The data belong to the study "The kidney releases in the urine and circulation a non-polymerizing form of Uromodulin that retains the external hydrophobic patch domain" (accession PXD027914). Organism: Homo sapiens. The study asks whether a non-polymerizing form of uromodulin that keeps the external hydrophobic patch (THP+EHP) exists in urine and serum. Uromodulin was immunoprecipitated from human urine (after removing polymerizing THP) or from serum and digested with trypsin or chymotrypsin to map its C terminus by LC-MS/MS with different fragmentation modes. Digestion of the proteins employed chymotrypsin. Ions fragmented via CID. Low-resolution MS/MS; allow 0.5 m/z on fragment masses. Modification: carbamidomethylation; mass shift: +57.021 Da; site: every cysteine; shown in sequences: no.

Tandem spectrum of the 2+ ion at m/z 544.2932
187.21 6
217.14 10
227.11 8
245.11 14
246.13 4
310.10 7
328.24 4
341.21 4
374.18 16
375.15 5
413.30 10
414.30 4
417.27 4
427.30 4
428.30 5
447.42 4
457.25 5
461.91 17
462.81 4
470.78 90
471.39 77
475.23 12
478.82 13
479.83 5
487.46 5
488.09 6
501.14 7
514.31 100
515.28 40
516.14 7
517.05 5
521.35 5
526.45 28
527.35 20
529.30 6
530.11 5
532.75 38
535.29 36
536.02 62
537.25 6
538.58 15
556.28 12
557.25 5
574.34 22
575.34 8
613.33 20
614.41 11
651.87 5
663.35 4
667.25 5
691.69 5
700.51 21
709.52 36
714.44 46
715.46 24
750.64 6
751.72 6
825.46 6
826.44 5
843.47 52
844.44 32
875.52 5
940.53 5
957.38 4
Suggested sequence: FPETVPREL - 0.99
Modified residues: none | Elemental formula: C50H78N12O15 | Calculated mass: 1086.5710 Da | Intensity explained: 58% | Backbone bonds with an ion: 7 of 8 | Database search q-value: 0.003 | Protein match: Ephrin type-B receptor 4 (EPHB4, P54760) | Position in protein: 207-215 | Organism: Homo sapiens | Peptide ends: one end was not made by the enzyme | Residues whose order the peaks leave open: R7-E8
Interpreted peaks:
514.31,y(4)
470.78,y(8)^2
843.47,y(7)
714.44,y(6)
515.28,y(4) iso1
535.29,parent-H2O^2
844.44,y(7) iso1
715.46,y(6) iso1
574.34,b(5)
613.33,y(5)
461.91,y(8)-H2O^2
374.18,b(3)
245.11,b(2)
478.82,b(8)^2
475.23,b(4)
556.28,b(5)-H2O
614.41,y(5) iso1
217.14,a(2)
413.30,y(7)-H2O^2
575.34,b(5) iso1
227.11,b(2)-H2O
825.46,y(7)-H2O
557.25,b(5)-H2O iso1
940.53,y(8)
375.15,b(3) iso1
457.25,b(4)-H2O
417.27,y(3)